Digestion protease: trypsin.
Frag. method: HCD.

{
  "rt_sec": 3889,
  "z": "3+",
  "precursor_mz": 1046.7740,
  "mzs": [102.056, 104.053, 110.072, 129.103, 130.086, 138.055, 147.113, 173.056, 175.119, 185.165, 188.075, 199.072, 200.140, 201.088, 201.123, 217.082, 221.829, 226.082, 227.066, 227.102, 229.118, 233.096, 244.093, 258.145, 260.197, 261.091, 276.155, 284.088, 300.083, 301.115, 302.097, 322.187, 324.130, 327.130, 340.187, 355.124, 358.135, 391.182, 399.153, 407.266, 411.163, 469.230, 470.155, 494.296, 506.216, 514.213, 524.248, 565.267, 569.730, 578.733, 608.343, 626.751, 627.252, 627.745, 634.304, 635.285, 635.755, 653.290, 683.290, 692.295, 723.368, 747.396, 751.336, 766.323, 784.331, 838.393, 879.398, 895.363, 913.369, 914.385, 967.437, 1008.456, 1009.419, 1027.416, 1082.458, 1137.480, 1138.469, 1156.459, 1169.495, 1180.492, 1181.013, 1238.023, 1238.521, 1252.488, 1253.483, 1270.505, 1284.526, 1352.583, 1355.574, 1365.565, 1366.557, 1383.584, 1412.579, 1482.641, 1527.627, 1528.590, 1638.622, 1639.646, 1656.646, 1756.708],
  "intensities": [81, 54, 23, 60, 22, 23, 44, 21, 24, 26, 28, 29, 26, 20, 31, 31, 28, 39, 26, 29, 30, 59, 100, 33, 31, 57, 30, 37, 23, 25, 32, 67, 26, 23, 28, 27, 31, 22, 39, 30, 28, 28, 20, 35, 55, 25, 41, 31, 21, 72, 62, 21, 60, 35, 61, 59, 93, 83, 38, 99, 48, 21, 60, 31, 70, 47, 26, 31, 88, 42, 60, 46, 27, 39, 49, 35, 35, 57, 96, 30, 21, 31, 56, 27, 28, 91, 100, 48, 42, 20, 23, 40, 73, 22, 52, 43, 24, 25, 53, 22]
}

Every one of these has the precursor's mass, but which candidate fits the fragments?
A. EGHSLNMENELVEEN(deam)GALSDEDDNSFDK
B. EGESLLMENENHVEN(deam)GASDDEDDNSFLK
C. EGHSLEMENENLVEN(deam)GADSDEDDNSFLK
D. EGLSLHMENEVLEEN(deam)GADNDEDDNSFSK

Answer C: EGHSLEMENENLVEN(deam)GADSDEDDNSFLK. b and y ions matched in the spectrum: 11 for A, 17 for B, 30 for C and 2 for D.

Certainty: 95%
Peak annotations: a1 = 102.056 | immonium M = 104.053 | immonium H = 110.072 | y1-H2O = 129.103 | y1-NH3 = 130.086 | y1 = 147.113 | internal N(deam)G = 173.056 | internal SL = 201.123 | internal EN-H2O = 226.082 | internal VE = 229.118 | internal EM-CO = 233.096 | internal EN = 244.093 | y2 = 260.197 | internal EM = 261.091 | internal EN(deam)G-H2O = 284.088 | internal EN(deam)G = 302.097 | b3 = 324.130 | internal NEN = 358.135 | y3 = 407.266 | b4 = 411.163 | y4 = 494.296 | b9++ = 514.213 | b5 = 524.248 | b10-H2O++ = 569.730 | b10++ = 578.733 | y5 = 608.343 | b11-H2O++ = 626.751 | b6-H2O = 635.285 | b11++ = 635.755 | b6 = 653.290 | b12-H2O++ = 683.290 | b12++ = 692.295 | y6 = 723.368 | b7-H2O = 766.323 | b7 = 784.331 | y7 = 838.393 | b8-H2O = 895.363 | b8 = 913.369 | y8 = 967.437 | b9 = 1027.416 | y9 = 1082.458 | b10 = 1156.459 | y10 = 1169.495 | b11-H2O = 1252.488 | b11-NH3 = 1253.483 | b11 = 1270.505 | y11 = 1284.526 | y12 = 1355.574 | b12-H2O = 1365.565 | b12-NH3 = 1366.557 | b12 = 1383.584 | y13 = 1412.579 | b13 = 1482.641 | y14 = 1527.627 | y15 = 1656.646